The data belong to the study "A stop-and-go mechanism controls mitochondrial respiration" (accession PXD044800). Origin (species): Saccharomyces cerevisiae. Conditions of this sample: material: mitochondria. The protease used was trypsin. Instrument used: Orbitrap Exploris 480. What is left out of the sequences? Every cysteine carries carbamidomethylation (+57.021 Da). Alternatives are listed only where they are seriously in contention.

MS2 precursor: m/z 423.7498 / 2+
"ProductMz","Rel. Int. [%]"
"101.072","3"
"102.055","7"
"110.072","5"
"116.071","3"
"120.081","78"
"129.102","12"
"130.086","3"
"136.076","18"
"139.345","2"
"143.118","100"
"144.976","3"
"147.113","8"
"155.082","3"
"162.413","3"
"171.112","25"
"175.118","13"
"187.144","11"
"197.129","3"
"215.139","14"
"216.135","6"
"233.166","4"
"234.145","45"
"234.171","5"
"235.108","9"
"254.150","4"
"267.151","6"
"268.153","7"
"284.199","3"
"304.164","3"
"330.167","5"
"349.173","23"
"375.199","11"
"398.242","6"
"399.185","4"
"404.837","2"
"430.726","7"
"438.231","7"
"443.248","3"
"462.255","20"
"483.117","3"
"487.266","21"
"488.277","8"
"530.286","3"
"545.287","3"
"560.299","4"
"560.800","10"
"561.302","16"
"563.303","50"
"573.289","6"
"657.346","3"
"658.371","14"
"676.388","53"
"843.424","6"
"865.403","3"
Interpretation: GLLTLDSK - 0.99
Elemental formula: C37H67N9O13 | Precursor error: -0.9 ppm | Intensity explained: 58% | Protein: Aspartate--tRNA ligase, mitochondrial (MSD1, P15179) | Location: 295-302 | Taxon: Saccharomyces cerevisiae | Order not fixed by the main ion series: G1-L2
Annotation:
- a2, 143.12
- y6, 676.39
- y5, 563.30
- y2, 234.15
- b2, 171.11
- y3, 349.17
- y4, 462.26
- LT internal, 215.14
- y6-H2O, 658.37
- y1-H2O, 129.10
- LT-CO internal, 187.14
- y1, 147.11
- y2-H2O, 216.14
- TLD internal, 330.17
- b3, 284.20
- y5-H2O, 545.29
- y1-NH3, 130.09
- LTLD internal, 443.25
- LT-H2O internal, 197.13